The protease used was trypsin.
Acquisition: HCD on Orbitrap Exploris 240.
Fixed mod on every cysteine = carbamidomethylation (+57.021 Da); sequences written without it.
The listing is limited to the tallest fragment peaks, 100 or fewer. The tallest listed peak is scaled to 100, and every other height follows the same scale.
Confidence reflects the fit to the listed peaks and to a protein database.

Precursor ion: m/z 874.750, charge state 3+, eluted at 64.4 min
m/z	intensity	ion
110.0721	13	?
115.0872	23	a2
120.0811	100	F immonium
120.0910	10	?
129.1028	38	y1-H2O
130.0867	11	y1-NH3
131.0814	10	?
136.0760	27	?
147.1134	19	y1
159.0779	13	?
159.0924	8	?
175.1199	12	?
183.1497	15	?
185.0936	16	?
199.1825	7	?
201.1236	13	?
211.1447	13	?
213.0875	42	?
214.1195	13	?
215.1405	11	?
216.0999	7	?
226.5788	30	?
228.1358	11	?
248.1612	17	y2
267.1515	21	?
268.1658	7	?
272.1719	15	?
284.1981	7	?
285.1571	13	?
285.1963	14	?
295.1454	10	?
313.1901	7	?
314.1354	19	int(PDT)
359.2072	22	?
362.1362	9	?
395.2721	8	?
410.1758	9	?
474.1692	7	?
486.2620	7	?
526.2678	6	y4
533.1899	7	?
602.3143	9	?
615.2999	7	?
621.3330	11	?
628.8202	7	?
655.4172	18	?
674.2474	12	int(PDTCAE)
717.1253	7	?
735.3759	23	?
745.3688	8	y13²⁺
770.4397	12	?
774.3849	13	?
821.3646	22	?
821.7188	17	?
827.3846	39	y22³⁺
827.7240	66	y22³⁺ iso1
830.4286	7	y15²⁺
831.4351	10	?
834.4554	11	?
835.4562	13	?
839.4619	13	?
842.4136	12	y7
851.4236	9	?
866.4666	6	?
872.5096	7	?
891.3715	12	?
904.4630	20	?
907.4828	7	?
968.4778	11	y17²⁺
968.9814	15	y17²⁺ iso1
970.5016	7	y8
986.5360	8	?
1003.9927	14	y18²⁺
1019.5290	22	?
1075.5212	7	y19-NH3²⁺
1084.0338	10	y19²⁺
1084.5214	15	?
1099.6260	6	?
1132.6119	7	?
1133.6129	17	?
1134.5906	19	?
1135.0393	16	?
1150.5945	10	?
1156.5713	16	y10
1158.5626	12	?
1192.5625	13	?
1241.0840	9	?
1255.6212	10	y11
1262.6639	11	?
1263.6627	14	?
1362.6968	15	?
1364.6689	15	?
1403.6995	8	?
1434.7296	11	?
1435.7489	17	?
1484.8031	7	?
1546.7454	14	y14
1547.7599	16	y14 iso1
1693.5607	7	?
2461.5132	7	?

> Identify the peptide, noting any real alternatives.
1. AAPDTCAEFLGSFVADKTNTMFTK (prob. 99%)